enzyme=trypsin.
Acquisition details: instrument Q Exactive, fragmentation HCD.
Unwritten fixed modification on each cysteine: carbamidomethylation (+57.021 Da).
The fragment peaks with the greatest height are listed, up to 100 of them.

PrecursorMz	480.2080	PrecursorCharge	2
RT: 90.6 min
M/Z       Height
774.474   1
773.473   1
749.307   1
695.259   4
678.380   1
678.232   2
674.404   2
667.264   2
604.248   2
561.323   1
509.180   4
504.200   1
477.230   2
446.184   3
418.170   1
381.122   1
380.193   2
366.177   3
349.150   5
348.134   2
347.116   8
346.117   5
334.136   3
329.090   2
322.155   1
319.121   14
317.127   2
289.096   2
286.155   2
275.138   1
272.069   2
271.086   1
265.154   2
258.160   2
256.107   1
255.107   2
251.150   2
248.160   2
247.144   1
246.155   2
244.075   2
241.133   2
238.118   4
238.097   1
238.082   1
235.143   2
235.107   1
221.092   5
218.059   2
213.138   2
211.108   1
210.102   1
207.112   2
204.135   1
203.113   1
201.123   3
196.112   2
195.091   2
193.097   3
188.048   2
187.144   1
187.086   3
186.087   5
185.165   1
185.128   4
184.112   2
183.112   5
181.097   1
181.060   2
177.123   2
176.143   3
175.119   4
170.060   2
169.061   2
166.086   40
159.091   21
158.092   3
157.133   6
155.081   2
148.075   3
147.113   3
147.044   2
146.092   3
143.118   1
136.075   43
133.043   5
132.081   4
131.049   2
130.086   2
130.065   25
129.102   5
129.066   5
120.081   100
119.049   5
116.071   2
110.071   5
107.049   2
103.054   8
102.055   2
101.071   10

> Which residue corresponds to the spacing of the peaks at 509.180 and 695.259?
Gap: 186.079 | Match: tryptophan (W) | Residue mass: 186.079

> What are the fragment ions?
y(1) +F = 166.086 | y(2) +V = 265.154 | b(2) +YG = 221.092 | b(3) +Q = 349.150 | b(4) +C = 509.180 | b(5) +W = 695.259 | y(1)-H2O = 148.075 | y(2)-H2O = 247.144 | b(5)-NH3 = 678.232 | a(2) = 193.097 | a(5) = 667.264 | int. GQ-CO = 158.092 | int. GQ = 186.087 | int. WV-CO = 258.160 | int. WV = 286.155 | int. QC = 289.096 | int. CW-CO = 319.121 | int. GQC = 346.117 | int. CW = 347.116 | int. CWV = 446.184 | immonium Q = 101.071 | immonium F = 120.081 | immonium C(cam) = 133.043 | immonium Y = 136.075 | immonium W = 159.091

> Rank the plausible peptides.
YGQCWVF [fairly high, 90%]

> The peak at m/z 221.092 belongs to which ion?
The ion observed at m/z 221.092 is b(2). It represents the first 2 residues (YG), charge 1+.

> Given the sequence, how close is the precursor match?
The theoretical value, m/z 480.2076, yields a relative error of +0.8 ppm.

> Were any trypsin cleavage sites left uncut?
It has none.

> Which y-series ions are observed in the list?
y1 and y2.